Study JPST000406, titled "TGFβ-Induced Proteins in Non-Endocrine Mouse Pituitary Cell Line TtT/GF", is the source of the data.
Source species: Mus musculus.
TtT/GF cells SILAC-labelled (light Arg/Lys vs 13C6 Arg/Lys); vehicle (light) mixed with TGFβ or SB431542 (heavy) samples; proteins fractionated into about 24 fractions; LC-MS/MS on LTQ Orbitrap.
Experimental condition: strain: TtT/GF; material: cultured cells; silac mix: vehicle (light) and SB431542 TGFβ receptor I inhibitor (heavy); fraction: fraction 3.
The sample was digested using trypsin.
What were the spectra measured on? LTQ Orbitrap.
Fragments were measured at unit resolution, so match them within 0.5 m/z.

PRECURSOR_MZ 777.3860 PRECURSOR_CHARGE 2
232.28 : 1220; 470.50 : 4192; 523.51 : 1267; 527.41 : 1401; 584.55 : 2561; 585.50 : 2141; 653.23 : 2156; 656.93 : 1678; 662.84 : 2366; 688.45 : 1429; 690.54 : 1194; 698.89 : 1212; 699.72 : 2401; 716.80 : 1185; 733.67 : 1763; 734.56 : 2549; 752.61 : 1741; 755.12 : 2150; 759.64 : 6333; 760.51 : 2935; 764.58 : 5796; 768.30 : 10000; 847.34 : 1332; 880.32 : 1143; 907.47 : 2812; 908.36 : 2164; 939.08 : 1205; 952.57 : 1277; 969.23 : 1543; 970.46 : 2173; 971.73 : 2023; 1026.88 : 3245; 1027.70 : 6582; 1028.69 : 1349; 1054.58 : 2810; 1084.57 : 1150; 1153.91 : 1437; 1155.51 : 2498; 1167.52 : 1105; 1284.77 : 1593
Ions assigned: y4 470.50, y8 970.46, y9 1027.70, y10 1155.51, y11 1284.77, y12 2+ 699.72, b5 527.41, b6 584.55, b10 1084.57, b7-H2O 752.61, b9-NH3 or y8-H2O 952.57, prec-H2O 2+ 768.30, y9 13C 1028.69
Best candidate: GVLEQGWQADSTTR[+6.0201]
P(correct): 99%
PTMs: a heavy SILAC label on R14
Molecular formula: C59[13C]6H102N20O24
Monoisotopic mass: 1552.7577 Da
Error: -0.2 ppm
Organism: Mus musculus
Observed mass: 1552.757 Da